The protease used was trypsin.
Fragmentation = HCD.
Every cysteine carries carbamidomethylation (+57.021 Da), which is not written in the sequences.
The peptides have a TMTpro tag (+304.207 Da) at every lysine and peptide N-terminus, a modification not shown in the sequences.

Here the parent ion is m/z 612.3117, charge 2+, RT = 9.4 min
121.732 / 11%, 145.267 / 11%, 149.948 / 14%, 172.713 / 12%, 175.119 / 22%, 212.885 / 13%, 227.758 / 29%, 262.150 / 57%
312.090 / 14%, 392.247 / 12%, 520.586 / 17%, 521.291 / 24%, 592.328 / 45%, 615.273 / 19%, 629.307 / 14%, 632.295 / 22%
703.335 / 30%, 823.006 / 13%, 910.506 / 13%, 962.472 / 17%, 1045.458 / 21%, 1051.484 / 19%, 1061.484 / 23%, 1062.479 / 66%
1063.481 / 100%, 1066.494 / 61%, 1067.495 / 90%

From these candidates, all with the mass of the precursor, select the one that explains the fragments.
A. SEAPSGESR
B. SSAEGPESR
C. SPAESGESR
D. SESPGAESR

SEAPSGESR, labeled A.

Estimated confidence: 98%
Fragment matches: 175.119 is y1, 262.150 is y2, 632.295 is y6, 703.335 is y7, 392.247 is b1, 521.291 is b2, 592.328 is b3, 962.472 is b7, 615.273 is y6-17